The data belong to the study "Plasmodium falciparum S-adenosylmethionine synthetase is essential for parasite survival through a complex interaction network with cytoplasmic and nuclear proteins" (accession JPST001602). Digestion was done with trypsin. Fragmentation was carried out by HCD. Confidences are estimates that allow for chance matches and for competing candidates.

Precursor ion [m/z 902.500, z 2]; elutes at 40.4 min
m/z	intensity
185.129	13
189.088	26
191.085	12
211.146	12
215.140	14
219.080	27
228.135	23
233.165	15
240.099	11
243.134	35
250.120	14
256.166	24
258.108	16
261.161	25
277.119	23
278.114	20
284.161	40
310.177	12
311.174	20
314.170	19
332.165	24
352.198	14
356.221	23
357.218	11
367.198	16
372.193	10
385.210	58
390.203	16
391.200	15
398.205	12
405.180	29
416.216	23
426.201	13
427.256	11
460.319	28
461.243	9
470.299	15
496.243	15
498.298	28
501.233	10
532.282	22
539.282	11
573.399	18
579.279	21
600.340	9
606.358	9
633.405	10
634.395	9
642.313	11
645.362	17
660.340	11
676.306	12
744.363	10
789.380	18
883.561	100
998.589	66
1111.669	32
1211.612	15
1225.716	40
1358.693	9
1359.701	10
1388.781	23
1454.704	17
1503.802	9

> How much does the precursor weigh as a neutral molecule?
1802.985 Da = 2 × (m/z − 1.00728).

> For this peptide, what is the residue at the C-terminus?
That is lysine (K).

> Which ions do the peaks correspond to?
m/z 189.088: b2
m/z 284.161: b3-H2O
m/z 311.174: internal-PNV
m/z 391.200: internal-LNY
m/z 398.205: b4-H2O
m/z 416.216: b4
m/z 426.201: internal-DPNV
m/z 460.319: y4
m/z 573.399: y5
m/z 579.279: b5
m/z 789.380: b7-NH3
m/z 883.561: y8
m/z 998.589: y9
m/z 1111.669: y10
m/z 1225.716: y11
m/z 1388.781: y12

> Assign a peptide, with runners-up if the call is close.
STLNYNIDPNVISLLK (high)

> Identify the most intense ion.
The ion observed at m/z 883.561 is y8. It represents the last 8 residues (PNVISLLK), charge 1+.